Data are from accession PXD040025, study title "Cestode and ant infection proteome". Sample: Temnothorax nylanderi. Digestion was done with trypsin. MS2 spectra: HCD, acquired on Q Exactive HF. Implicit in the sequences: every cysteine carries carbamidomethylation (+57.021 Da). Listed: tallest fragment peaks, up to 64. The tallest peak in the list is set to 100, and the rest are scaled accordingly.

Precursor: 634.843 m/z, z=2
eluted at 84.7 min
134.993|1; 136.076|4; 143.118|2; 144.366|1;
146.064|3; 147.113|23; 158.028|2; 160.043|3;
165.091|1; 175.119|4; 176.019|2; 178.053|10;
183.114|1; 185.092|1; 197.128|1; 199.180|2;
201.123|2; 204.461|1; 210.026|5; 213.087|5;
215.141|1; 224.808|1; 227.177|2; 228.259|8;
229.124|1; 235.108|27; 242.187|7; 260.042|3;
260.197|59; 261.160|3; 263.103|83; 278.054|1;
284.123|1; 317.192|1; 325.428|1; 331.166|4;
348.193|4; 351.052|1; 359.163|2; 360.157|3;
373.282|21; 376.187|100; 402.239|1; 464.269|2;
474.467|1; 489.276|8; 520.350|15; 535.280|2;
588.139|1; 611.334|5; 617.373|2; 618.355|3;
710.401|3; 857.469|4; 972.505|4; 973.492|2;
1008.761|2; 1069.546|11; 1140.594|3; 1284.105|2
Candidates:
1. KAPDFVFFAAR	90%
Calculated mass: 1267.6713 Da; Explained intensity: 9%; Bonds covered: 9 of 10; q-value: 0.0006
Peak annotations: [(175.119, "y1"), (317.192, "y3"), (464.269, "y4"), (611.334, "y5"), (710.401, "y6"), (857.469, "y7"), (972.505, "y8"), (1069.546, "y9"), (535.280, "y9(2+)"), (1140.594, "y10"), (183.114, "b2-NH3")]